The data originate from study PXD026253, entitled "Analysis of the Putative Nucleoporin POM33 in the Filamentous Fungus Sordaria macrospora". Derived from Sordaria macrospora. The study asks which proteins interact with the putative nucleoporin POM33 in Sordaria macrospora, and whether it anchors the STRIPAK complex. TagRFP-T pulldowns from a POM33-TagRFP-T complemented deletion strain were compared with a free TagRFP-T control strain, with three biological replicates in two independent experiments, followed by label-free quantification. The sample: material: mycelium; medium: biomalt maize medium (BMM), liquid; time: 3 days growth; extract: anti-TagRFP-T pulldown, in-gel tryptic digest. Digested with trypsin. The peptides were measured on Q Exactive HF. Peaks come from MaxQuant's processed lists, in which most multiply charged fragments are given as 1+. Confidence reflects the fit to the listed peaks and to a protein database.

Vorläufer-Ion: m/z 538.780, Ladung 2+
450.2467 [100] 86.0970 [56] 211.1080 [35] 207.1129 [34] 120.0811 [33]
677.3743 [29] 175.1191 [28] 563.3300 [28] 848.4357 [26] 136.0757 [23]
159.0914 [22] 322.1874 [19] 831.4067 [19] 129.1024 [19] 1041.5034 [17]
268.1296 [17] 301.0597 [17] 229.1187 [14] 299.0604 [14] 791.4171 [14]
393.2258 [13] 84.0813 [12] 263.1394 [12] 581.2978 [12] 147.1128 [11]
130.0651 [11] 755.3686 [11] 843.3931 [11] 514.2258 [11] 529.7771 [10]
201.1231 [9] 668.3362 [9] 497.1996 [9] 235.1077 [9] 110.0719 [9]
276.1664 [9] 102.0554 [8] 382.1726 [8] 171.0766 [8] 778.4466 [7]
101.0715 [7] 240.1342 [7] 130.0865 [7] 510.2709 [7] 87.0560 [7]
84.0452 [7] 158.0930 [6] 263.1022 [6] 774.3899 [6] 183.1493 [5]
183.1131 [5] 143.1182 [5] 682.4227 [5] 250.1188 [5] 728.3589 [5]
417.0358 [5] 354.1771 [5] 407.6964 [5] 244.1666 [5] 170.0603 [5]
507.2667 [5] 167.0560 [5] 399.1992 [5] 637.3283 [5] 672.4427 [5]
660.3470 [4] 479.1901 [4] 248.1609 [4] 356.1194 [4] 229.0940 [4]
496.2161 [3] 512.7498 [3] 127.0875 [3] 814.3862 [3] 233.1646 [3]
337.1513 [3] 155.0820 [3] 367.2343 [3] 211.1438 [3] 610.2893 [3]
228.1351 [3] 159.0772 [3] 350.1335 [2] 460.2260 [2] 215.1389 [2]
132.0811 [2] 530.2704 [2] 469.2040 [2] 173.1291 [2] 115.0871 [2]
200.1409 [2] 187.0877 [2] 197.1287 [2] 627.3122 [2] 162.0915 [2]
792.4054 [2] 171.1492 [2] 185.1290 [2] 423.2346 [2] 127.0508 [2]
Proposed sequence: [Formyl]-LSGNNLGAFR 60% or LS[Formyl]GNNLGAFR 30%
The fragments leave the site open.
Source protein: Linoleate diol synthase (SMACR_09193, A0A8S9A3N1)
Organism: Sordaria macrospora
Matched peaks under the best match: 450.2467: y4; 86.0970: immonium L/I; 211.1080: b2-H2O; 120.0811: immonium F; 677.3743: y6; 175.1191: y1; 563.3300: y5; 848.4357: y8; 322.1874: y2; 831.4067: y8-NH3; 268.1296: b3-H2O; 229.1187: b2; 791.4171: y7; 393.2258: y3; 755.3686: b8; 514.2258: b5; 529.7771: prec-H2O++; 201.1231: a2; 497.1996: b5-NH3; 382.1726: b4-H2O; 87.0560: immonium N; 158.0930: y1-NH3; 774.3899: y7-NH3; 399.1992: int. GNNL; 660.3470: y6-NH3; 229.0940: int. NN; 496.2161: b5-H2O; 610.2893: b6-NH3; 228.1351: int. NL; 530.2704: prec-NH3++; 200.1409: int. NL-CO; 627.3122: b6